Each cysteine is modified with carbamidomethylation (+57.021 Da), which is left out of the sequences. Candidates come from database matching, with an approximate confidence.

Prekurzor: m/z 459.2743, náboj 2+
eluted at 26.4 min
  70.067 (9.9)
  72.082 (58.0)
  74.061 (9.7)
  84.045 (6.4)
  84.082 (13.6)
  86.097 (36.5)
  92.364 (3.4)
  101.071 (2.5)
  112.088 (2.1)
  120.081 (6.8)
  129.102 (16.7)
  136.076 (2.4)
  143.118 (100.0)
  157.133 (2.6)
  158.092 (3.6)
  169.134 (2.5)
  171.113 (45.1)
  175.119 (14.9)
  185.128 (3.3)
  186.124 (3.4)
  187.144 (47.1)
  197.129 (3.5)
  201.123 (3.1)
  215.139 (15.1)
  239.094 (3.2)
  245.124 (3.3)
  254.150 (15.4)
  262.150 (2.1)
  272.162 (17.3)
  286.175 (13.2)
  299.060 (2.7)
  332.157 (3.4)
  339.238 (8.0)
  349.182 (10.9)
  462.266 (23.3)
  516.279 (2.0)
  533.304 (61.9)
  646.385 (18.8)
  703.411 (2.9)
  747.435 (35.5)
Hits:
1. AVTLALSSR	0.99
Modifications: none | Calculated mass: 916.5342 Da | Error: -0.1 ppm | Matched intensity: 85% | Protein match: Mucin-5AC (LOC106587462, A0ABM3E1Z7) | Protein positions: 463-471 | Protein's organism: Salmo salar | Measured neutral mass: 916.534 Da | Order not shown by the fragments: A1-V2
Identified fragments:
72.082 V immonium
86.097 L/I immonium
112.088 R-NH3 immonium
143.118 a2
157.133 internal LA-CO
158.092 y1-NH3
171.113 b2
175.119 y1
185.128 internal LA
187.144 internal TL-CO
197.129 internal TL-H2O
201.123 internal VT
215.139 internal TL
245.124 y2-NH3
254.150 b3-H2O
262.150 y2
272.162 b3
286.175 internal TLA
332.157 y3-NH3
349.182 y3
462.266 y4
516.279 y5-NH3
533.304 y5
646.385 y6
747.435 y7

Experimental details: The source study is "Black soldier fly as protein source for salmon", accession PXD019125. Taxonomy: Salmo salar. Sample conditions: material: skin mucus; time: 7 weeks of feeding. Protein digestion was performed with trypsin. The fragmentation method was HCD, and the measurements were made on Q Exactive.